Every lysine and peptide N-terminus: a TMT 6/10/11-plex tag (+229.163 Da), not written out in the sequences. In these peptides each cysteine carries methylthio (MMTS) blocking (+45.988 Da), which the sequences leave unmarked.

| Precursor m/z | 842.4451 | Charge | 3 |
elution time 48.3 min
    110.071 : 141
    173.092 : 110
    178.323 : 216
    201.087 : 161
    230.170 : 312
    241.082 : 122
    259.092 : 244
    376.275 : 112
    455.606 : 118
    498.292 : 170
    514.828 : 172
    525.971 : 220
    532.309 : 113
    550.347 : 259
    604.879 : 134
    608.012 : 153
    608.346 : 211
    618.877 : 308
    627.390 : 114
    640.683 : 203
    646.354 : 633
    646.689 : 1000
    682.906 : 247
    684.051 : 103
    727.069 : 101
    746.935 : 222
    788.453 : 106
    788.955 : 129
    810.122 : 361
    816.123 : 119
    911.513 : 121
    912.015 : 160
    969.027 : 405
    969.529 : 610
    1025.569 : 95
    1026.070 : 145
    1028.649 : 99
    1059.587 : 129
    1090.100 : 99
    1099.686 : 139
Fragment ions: 1028.649 (b(5)); 514.828 (b(5)^2); 1099.686 (b(6) +A); 550.347 (b(6)^2); 618.877 (b(7)^2 +H); 682.906 (b(8)^2 +Q); 746.935 (b(9)^2 +Q); 911.513 (b(12)^2 +TLD); 969.027 (b(13)^2 +D); 1025.569 (b(14)^2 +L); 259.092 (y(2)-H2O); 788.453 (b(10)-H2O^2); 110.071 (imm H); 230.170 (intact tag); 788.955 (b(10)-H2O^2 iso1); 912.015 (b(12)^2 iso1); 969.529 (b(13)^2 iso1); 1026.070 (b(14)^2 iso1)
Peptide candidates:
1. KALQEAHQQTLDDLQAEE, 0.90
Mods: only the fixed ones | Elemental formula: C102[13C]8H179N27[15N]2O38 | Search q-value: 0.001 | Neutral mass: 2524.313 Da | Stretches of unproven order: K1-E5, T10-D12, Q15-E18

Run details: The biological source of the sample is Mus musculus. Sample details: strain: C57BL/6J; material: quadriceps muscle; extract: TiO2 phosphopeptide enrichment (acetyl-lysine flow-through); sex: female; mixed groups: young, aged, aged + Corylin, pooled reference. The enzyme used for digestion was trypsin. Measured on Orbitrap Fusion Lumos.